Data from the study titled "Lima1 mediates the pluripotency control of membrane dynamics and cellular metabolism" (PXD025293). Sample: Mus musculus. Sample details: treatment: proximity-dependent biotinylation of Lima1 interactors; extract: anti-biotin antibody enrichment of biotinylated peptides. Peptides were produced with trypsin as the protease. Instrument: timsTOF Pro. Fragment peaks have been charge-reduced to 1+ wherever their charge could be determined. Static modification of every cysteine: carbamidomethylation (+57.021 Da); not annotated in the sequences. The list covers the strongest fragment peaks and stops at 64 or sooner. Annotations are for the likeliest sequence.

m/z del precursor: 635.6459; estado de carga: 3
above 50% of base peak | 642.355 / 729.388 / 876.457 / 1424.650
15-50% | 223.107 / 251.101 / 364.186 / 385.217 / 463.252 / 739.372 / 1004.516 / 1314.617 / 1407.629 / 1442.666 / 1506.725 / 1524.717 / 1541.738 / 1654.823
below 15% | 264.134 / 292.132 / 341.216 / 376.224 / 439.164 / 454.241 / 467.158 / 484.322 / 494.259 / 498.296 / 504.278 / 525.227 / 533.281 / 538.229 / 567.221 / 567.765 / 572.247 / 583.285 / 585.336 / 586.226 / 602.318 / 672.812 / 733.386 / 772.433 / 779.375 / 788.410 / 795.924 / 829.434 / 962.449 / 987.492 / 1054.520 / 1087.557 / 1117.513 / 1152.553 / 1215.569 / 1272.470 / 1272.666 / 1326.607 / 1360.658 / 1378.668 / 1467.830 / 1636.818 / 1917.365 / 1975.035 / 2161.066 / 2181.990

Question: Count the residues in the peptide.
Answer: Number of residues: 16.

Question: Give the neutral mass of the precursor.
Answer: In daltons, 1903.916, from (m/z − 1.00728) × 3.

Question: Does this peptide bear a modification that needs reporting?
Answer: Yes. On the peptide: oxidation on M7.

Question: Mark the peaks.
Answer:
385.217  y3
498.296  y4
585.336  y5
642.355  y6
729.388  y7
876.457  y8
1004.516  y9
1314.617  y11
1442.666  y12
1541.738  y13
1654.823  y14
251.101  b2
364.186  b3
463.252  b4
1407.629  b12
987.492  y9-NH3
1087.557  y10-CH4SO
567.765  y10-NH3++
1378.668  y12-CH4SO
1424.650  y12-H2O
1524.717  y13-NH3
1636.818  y14-H2O
223.107  a2
341.216  LVQ internal
376.224  YLV internal
439.164  QYM(ox) internal
504.278  YLVQ internal
538.229  VQYM(ox) internal
567.221  QYM(ox)Q internal

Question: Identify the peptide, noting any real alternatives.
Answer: SYLVQYM(ox)QFSGSLHTK
Match confidence: 0.99
Alternatives: -

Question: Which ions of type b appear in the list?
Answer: b2, b3, b4 and b12.

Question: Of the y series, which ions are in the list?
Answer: y3, y4, y5, y6, y7, y8, y9, y11, y12, y13 and y14.

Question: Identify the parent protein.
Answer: Regulator of nonsense transcripts 1 (Upf1, Q9EPU0), residues 807 to 822.

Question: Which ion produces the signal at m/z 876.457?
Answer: The ion y8 accounts for m/z 876.457: the last 8 residues (FSGSLHTK), charge 1+.